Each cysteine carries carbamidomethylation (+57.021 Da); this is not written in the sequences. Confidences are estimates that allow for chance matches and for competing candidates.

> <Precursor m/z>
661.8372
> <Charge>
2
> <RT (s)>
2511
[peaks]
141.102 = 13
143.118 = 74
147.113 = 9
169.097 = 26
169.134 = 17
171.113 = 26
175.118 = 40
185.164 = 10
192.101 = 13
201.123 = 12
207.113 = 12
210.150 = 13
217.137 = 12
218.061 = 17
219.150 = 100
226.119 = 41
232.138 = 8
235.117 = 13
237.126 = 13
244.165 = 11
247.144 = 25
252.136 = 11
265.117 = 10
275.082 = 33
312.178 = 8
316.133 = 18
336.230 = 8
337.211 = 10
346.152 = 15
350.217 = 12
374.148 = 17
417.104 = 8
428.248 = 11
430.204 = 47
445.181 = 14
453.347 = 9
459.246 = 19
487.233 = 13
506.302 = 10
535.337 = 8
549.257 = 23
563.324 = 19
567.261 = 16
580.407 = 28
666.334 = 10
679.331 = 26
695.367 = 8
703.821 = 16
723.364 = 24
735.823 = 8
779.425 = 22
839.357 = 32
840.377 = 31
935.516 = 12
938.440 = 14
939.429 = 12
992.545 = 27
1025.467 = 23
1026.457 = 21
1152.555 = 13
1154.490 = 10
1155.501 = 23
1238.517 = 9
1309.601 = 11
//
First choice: AVCGGVLVHPQW, very strong, 99%
Chemical formula: C60H91N17O15S
Calculated mass: 1321.6601 Da
Precursor mass error: -0.2 ppm
Intensity explained: 30%
Bond coverage: 8 of 11
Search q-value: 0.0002
From protein: Prostate-specific antigen (KLK3, P07288)
Residues: 48-59
Organism: Homo sapiens
Precursor neutral mass: 1321.660 Da
Stretches of unproven order: A1-V2, P10-W12
Fragment ions:
a2+: 143.118
b2+: 171.113
internal-CGG: 275.082
y2-NH3+: 316.133
internal-LVH: 350.217
internal-VCGG: 374.148
y3+: 430.204
b5+: 445.181
y4-H2O+: 549.257
y4+: 567.261
y5+: 666.334
y6+: 779.425
y8+: 935.516
y9+: 992.545
y10+: 1152.555

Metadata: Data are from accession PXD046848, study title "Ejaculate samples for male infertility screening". Taxonomy: Homo sapiens. The study compares the proteome of whole ejaculate with the proteomes of seminal plasma and spermatozoa separated from the same ejaculate. The aim is to judge whether ejaculate can serve as a simple specimen for protein markers of male fertility. Semen came from three healthy normozoospermic fertile donors; each fraction was measured by label-free shotgun proteomics with technical replicate injections. Experimental condition: material: whole ejaculate; clinical group: healthy normozoospermic fertile. Protein cleavage by trypsin. The peptides were measured on Q Exactive HF.